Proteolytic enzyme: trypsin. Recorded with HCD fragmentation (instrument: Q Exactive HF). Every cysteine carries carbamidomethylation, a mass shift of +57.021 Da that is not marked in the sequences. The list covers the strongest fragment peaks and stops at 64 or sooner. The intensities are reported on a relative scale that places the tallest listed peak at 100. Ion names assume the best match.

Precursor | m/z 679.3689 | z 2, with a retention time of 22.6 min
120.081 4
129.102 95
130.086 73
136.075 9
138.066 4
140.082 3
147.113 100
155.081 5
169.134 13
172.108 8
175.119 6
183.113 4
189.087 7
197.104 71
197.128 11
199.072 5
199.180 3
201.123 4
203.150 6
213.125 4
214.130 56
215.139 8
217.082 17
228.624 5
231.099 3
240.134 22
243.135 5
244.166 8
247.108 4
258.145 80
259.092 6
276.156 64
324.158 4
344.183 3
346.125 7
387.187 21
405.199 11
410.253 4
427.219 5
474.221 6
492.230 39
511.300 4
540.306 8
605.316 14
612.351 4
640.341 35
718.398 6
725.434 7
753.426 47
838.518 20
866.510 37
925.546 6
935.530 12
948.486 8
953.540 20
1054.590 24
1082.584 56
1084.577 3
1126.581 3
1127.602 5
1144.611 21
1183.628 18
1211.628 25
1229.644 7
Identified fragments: y1 +K (147.113), y2 +E (276.156), y3 +E (405.199), y4 +S (492.230), y5 +L (605.316), y6 +L (718.398), y8 +TE (948.486), y10 +PV (1144.611), b2 +GR (214.130), b4 +PV (410.253), b5 +T (511.300), b6 +E (640.341), b7 +L (753.426), b8 +L (866.510), b9 +S (953.540), b10 +E (1082.584), b11 +E (1211.628), y1-H2O (129.102), y1-NH3 (130.086), y2-H2O (258.145), y3-H2O (387.187), y4-H2O (474.221), b2-NH3 (197.104), b9-H2O (935.530), a7 (725.434), a8 (838.518), a9 (925.546), a10 (1054.590), a11 (1183.628), internal PV-CO (169.134), internal VT-H2O (183.113), internal SE-CO (189.087), internal PV (197.128), internal SE-H2O (199.072), internal VT (201.123), internal EL-CO (215.139), internal SE (217.082), internal TE (231.099), internal EL (243.135), internal EE (259.092), internal TEL (344.183), internal SEE (346.125), internal PVTE (427.219), internal PVTEL (540.306)
Shortlist:
- GRPVTELLSEEK [99%]
Modifications: none; Chemical formula: C58H100N16O21; Theoretical neutral mass: 1356.7249 Da; Error: -1.2 ppm; Explained intensity: 90%; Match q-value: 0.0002; Measured neutral mass: 1356.723 Da; Order taken from the database: G1-R2, P3-V4